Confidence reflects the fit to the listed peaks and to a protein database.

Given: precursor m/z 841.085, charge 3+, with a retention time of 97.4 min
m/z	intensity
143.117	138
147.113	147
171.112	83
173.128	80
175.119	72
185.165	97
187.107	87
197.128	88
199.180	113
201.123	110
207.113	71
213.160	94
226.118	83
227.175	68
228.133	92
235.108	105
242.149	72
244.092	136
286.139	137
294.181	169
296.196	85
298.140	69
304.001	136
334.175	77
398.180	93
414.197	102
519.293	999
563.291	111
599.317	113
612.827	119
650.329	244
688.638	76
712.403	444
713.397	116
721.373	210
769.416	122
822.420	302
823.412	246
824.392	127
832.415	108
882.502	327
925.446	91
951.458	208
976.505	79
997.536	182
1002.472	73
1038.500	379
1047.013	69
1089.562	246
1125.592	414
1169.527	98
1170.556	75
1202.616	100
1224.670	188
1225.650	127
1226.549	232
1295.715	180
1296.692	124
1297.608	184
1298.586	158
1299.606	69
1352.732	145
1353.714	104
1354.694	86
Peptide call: DVDRIIGLDQVAGMSETAMPGAFK, 99%
Modified residues: none
Share of listed intensity explained: 67%
Bond coverage: 17 of 23
Protein's organism: Bos taurus
Identified fragments:
143.117	138	IG-CO internal
147.113	147	y1
171.112	83	IG internal
173.128	80	?
175.119	72	?
185.165	97	?
187.107	87	a2
197.128	88	?
199.180	113	II-CO internal
201.123	110	?
207.113	71	?
213.160	94	?
226.118	83	PGA internal
227.175	68	II internal
228.133	92	QV internal
235.108	105	b4-NH3++
242.149	72	?
244.092	136	DQ internal
286.139	137	GLD internal
294.181	169	y2
296.196	85	?
298.140	69	?
304.001	136	?
334.175	77	?
398.180	93	?
414.197	102	GLDQ internal
519.293	999	y5
563.291	111	b10++
599.317	113	b5
612.827	119	b11++
650.329	244	y6
688.638	76	?
712.403	444	b6
713.397	116	?
721.373	210	y7
769.416	122	b7
822.420	302	y8
823.412	246	?
824.392	127	?
832.415	108	?
882.502	327	b8
925.446	91	?
951.458	208	y9
976.505	79	?
997.536	182	b9
1002.472	73	?
1038.500	379	y10
1047.013	69	?
1089.562	246	?
1125.592	414	b10
1169.527	98	y11
1170.556	75	?
1202.616	100	?
1224.670	188	b11
1225.650	127	?
1226.549	232	y12
1295.715	180	b12
1296.692	124	?
1297.608	184	y13
1298.586	158	?
1299.606	69	?
1352.732	145	b13
1353.714	104	?
1354.694	86	?

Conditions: The analysed material came from Bos taurus. Sample details: material: testes parenchyma. Digestion protease: trypsin. Instrument used: Q Exactive. Fragmentation used: HCD.